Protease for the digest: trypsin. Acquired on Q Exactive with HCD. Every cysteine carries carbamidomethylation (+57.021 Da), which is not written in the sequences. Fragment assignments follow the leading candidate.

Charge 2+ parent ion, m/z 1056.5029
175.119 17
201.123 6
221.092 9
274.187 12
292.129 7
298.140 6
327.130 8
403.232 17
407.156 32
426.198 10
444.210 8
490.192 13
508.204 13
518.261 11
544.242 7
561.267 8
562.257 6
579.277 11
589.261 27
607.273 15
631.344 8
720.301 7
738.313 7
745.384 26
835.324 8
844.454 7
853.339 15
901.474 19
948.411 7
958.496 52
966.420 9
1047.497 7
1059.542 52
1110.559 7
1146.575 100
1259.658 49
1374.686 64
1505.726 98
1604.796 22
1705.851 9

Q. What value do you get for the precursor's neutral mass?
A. 2110.991 Da, obtained as 2 × (m/z − 1.00728).

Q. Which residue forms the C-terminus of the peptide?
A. R, that is, arginine.

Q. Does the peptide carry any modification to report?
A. None to report.

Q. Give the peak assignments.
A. y11 at 1146.575 | y14 at 1505.726 | y13 at 1374.686 | y9 at 958.496 | y10 at 1059.542 | y12 at 1259.658 | b4 at 407.156 | b6-H2O at 589.261 | y6 at 745.384 | y15 at 1604.796 | y8 at 901.474 | y1 at 175.119 | y3 at 403.232 | b6 at 607.273 | b8 at 853.339 | b5 at 508.204 | b5-H2O at 490.192 | y2 at 274.187 | y4 at 518.261 | a6 at 579.277 | b2 at 221.092 | y16 at 1705.851 | b9 at 966.420 | b8-H2O at 835.324 | y5 at 631.344 | b9-H2O at 948.411 | y7 at 844.454 | b3 at 292.129 | b7 at 738.313 | b7-H2O at 720.301 | p-H2O++ at 1047.497 | internal TV at 201.123

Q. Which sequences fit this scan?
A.
* YGADTVMDLSTGGVNLDEVR (very high)

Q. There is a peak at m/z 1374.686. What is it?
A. m/z: 1374.686 | Ion: y13 | Description: the last 13 residues (DLSTGGVNLDEVR), charge 1+